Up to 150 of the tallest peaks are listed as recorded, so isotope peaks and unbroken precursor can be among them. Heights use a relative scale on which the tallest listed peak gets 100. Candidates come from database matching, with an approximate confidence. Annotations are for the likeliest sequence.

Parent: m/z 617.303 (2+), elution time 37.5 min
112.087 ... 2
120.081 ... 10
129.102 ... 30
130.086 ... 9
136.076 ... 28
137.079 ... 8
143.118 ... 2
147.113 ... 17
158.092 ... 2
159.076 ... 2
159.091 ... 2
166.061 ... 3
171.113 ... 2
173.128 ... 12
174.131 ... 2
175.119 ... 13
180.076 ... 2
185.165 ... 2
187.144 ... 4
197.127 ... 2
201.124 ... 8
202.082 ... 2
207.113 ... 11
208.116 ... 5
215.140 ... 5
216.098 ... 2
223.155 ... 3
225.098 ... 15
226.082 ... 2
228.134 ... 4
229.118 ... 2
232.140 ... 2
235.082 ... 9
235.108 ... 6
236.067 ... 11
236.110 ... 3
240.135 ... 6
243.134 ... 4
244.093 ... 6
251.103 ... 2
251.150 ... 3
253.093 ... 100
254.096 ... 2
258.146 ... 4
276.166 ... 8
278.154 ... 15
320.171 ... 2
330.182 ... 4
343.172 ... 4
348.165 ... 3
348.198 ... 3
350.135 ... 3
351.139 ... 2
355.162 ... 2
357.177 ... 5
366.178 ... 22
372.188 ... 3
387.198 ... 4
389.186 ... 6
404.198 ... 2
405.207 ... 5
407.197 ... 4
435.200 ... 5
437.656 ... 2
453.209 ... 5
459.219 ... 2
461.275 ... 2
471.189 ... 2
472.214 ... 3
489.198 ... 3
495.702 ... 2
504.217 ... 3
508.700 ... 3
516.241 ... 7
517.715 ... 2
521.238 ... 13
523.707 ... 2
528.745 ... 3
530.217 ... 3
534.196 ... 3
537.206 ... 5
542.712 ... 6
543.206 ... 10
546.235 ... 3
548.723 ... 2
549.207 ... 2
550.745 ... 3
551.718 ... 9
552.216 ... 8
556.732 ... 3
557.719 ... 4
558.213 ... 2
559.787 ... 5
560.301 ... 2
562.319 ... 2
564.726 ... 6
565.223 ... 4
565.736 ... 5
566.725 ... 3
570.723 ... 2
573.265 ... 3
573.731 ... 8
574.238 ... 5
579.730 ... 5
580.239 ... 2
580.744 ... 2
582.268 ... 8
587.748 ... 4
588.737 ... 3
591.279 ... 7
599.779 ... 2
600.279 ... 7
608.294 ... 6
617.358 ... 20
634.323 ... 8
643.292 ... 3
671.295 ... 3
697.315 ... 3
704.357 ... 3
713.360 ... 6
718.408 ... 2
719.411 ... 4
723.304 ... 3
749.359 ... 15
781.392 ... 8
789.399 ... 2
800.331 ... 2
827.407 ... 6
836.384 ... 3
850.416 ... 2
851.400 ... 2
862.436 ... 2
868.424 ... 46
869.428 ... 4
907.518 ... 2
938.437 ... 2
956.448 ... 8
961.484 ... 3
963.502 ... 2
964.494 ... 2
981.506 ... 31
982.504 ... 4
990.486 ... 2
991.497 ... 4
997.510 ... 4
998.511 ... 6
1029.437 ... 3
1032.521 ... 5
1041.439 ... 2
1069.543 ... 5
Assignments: 120.081 [immonium F], 129.102 [y1-18], 130.086 [y1-17], 147.113 [y1], 173.128 [IS-28 internal], 174.131 [IS-28 internal iso1], 201.124 [IS internal], 207.113 [SF-28 internal], 216.098 [NE-28 internal], 223.155 [HI-28 internal], 225.098 [a2], 226.082 [NE-18 internal], 228.134 [IN internal], 235.082 [b2-18], 235.108 [SF internal], 236.110 [SF internal iso1], 244.093 [NE internal], 251.150 [HI internal], 253.093 [b2], 254.096 [b2 iso1], 278.154 [y2], 348.165 [b3-18], 357.177 [INE internal], 366.178 [b3], 389.186 [y3-18], 407.197 [y3], 435.200 [b4-18], 453.209 [b4], 461.275 [ISFI internal], 504.217 [y4-17], 521.238 [y4], 559.787 [y9(2+)], 582.268 [b5-18], 600.279 [b5], 608.294 [precursor-18(2+)], 634.323 [y5], 713.360 [b6], 781.392 [y6], 827.407 [b7], 850.416 [y7-18], 851.400 [y7-17], 868.424 [y7], 869.428 [y7 iso1], 938.437 [b8-18], 956.448 [b8], 963.502 [y8-18], 981.506 [y8], 982.504 [y8 iso1]
Putative peptide: DHISFINEMK
Assignment confidence: confident, 99%
PTMs: none; Bond coverage: 9 of 9; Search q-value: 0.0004; Observed mass: 1232.591 Da; Stretches of unproven order: none

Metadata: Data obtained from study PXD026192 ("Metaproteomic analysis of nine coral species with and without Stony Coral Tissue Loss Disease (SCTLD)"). Experimental condition: organism: Meandrina meandrites; material: coral nubbin (tissue with skeleton). Proteins were cut into peptides with trypsin. For these measurements the instrument was Orbitrap Fusion Lumos.